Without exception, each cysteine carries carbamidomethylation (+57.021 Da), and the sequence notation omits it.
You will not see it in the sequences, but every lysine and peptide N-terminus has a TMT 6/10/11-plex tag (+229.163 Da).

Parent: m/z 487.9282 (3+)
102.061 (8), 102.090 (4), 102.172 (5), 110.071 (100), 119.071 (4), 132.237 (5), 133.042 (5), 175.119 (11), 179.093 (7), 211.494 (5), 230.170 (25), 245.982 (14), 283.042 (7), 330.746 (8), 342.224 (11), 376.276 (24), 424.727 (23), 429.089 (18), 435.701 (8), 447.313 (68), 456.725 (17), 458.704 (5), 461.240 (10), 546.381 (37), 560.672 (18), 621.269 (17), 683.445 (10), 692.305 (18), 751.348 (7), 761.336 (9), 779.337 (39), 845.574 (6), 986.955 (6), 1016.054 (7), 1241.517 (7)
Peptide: CACASHVAK
Est. probability: 99%
Theoretical neutral mass: 1460.7634 Da
Error: -0.4 ppm
Matched intensity: 67%
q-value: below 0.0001
Protein's organism: Rattus norvegicus
Observed mass: 1460.763 Da
Stretches of unproven order: C1-A2
What each peak is: 110.071: imm(H); 447.313: y2; 779.337: b5; 546.381: y3; 230.170: tag ion; 376.276: y1; 692.305: b4; 621.269: b3; 342.224: y4²⁺; 683.445: y4; 461.240: b2; 761.336: b5-H2O; 751.348: a5; 458.704: b6²⁺; 133.042: imm(C(cam))

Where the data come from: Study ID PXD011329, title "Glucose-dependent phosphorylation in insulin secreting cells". Material from Rattus norvegicus was analysed. Experimental condition: strain: INS-1E; material: cell lysate; medium: Krebs-Ringer bicarbonate HEPES buffer; multiplexed conditions: high glucose 16.7 mM and low glucose 2.5 mM at 5, 30 and 60 min. Cleavage enzyme: trypsin. Acquired on LTQ Orbitrap Elite.